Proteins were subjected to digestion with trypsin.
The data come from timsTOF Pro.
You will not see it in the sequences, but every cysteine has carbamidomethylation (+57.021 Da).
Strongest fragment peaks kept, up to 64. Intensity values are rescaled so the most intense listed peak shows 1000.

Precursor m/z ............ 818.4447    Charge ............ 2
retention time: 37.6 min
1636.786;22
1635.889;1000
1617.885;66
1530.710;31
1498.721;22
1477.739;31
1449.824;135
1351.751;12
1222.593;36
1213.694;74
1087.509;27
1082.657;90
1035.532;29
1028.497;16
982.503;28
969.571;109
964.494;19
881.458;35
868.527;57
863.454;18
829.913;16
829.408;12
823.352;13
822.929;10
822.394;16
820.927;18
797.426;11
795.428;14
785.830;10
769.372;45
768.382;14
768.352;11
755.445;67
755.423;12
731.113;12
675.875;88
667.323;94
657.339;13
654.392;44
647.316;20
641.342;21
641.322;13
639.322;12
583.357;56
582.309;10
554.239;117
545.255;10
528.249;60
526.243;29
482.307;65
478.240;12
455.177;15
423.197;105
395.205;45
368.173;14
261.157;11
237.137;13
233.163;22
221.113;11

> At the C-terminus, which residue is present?
Arginine, R.

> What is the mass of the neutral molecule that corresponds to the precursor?
That works out to 1634.875 Da: (m/z − 1.00728) × 2.

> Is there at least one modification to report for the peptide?
None to report.

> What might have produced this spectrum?
ADVHMLTLTATPIPR
Confidence in the match: very high, 99%

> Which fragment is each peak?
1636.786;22 ?
1635.889;1000 precursor
1617.885;66 ?
1530.710;31 ?
1498.721;22 ?
1477.739;31 ?
1449.824;135 y13
1351.751;12 ?
1222.593;36 ?
1213.694;74 y11
1087.509;27 ?
1082.657;90 y10
1035.532;29 b10-H2O
1028.497;16 ?
982.503;28 b9
969.571;109 y9
964.494;19 b9-H2O
881.458;35 b8
868.527;57 y8
863.454;18 b8-H2O
829.913;16 ?
829.408;12 ?
823.352;13 ?
822.929;10 ?
822.394;16 ?
820.927;18 ?
797.426;11 ?
795.428;14 ?
785.830;10 ?
769.372;45 ?
768.382;14 ?
768.352;11 ?
755.445;67 y7
755.423;12 ?
731.113;12 ?
675.875;88 y12²⁺
667.323;94 b6
657.339;13 ?
654.392;44 y6
647.316;20 ?
641.342;21 ?
641.322;13 ?
639.322;12 ?
583.357;56 y5
582.309;10 ?
554.239;117 b5
545.255;10 ?
528.249;60 ?
526.243;29 a5
482.307;65 y4
478.240;12 ?
455.177;15 ?
423.197;105 b4
395.205;45 a4
368.173;14 internal-VHM
261.157;11 ?
237.137;13 internal-VH
233.163;22 ?
221.113;11 ?

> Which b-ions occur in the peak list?
b4, b5, b6, b8 and b9.

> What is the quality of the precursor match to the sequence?
Calc. m/z 818.4480, error -4.0 ppm.

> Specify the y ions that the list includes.
y4, y5, y6, y7, y8, y9, y10, y11, y12 and y13.